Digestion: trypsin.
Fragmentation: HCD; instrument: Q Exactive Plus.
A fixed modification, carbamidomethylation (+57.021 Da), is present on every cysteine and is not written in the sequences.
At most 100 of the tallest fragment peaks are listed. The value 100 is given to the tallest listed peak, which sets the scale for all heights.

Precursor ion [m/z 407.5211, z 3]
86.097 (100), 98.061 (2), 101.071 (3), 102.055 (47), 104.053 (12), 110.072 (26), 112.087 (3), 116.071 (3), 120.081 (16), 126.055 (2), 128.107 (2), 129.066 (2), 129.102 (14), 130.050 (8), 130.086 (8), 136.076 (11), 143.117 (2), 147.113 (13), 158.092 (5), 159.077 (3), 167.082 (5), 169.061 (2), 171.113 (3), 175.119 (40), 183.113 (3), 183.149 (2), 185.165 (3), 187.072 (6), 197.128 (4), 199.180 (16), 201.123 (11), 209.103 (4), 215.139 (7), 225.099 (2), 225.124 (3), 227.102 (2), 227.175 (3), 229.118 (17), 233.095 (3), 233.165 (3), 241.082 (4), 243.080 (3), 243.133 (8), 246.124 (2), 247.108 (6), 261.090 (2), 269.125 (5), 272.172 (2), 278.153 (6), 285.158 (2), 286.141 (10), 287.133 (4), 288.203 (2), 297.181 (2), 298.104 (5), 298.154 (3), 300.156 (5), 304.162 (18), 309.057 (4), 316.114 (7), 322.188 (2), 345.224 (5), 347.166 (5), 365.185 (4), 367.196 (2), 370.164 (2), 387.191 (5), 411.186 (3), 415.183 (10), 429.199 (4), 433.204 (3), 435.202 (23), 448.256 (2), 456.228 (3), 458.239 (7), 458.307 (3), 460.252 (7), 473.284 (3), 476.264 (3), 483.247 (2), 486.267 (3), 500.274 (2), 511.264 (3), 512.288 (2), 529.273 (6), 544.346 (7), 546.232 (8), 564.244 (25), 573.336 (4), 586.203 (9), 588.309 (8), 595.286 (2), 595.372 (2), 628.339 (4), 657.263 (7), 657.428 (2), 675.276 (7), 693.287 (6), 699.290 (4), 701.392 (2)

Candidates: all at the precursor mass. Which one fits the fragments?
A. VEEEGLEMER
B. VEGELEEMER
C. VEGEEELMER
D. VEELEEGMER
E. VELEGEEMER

B.

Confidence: 99%
Matched peaks:
* 175.119 = y1
* 304.162 = y2
* 435.202 = y3
* 564.244 = y4
* 693.287 = y5
* 229.118 = b2
* 286.141 = b3
* 415.183 = b4
* 158.092 = y1-NH3
* 287.133 = y2-NH3
* 546.232 = y4-H2O
* 675.276 = y5-H2O
* 201.123 = a2
* 387.191 = a4
* 159.077 = int. EG-CO
* 169.061 = int. EG-H2O
* 187.072 = int. EG
* 215.139 = int. EL-CO
* 225.124 = int. EL-H2O
* 233.095 = int. EM-CO
* 243.080 = int. EM-H2O
* 243.133 = int. EL
* 261.090 = int. EM
* 298.104 = int. EGE-H2O
* 300.156 = int. GEL
* 316.114 = int. EGE
* 429.199 = int. EGEL
* 86.097 = imm(L/I)
* 102.055 = imm(E)
* 104.053 = imm(M)
* 112.087 = imm(R-NH3)